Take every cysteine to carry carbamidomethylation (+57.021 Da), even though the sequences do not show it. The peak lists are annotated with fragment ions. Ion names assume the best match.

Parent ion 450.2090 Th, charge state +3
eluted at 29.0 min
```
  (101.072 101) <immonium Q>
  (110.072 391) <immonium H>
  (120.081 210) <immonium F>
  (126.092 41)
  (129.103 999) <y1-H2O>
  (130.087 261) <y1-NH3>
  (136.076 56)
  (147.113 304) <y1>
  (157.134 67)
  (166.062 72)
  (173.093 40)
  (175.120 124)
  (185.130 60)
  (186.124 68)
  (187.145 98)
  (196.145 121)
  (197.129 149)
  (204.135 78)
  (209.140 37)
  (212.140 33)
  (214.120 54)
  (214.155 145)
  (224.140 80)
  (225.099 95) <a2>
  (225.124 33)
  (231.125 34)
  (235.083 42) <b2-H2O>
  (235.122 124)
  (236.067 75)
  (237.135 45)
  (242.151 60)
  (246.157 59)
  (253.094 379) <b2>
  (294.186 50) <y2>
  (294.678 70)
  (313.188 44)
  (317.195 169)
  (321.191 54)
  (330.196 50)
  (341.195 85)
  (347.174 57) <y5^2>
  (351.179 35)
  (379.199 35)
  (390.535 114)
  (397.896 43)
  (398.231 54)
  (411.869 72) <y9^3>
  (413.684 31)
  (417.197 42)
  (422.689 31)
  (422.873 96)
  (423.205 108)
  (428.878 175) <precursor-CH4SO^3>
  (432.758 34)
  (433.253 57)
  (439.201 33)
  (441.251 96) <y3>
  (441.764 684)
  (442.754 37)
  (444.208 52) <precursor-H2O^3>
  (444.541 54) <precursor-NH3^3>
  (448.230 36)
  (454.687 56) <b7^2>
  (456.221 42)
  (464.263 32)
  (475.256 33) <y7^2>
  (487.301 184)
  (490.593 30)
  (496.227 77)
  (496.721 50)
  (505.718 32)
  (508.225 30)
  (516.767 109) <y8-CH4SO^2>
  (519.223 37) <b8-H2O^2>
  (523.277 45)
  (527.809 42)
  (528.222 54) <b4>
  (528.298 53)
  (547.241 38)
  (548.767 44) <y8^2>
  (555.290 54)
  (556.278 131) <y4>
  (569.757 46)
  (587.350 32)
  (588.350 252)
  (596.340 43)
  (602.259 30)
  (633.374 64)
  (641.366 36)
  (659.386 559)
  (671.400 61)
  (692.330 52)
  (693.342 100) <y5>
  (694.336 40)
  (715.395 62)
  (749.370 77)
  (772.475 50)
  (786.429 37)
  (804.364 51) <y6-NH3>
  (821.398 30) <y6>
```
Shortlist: {"DHM[Oxidation]KQHDFFK": "99%"}
PTMs: oxidation on M3; Elemental formula: C60H85N17O17S; Mass error: +1.6 ppm; Share of listed intensity explained: 41%; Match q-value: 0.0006; From protein: Green fluorescent protein (GFP, P42212); Taxon: Aequorea victoria; Observed mass: 1347.605 Da; Order not shown by the fragments: none

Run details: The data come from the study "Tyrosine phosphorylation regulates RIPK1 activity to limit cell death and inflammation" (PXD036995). Sample species: Homo sapiens. Sample conditions: strain: HEK293T; material: cells; genotype: overexpression of Flag-tagged human RIPK1; treatment: anti-Flag pull-down of Flag-RIPK1; extract: anti-Flag immunoprecipitate, in-gel tryptic digest. Protein digestion was performed with trypsin. Instrument and fragmentation method: Orbitrap Fusion, HCD.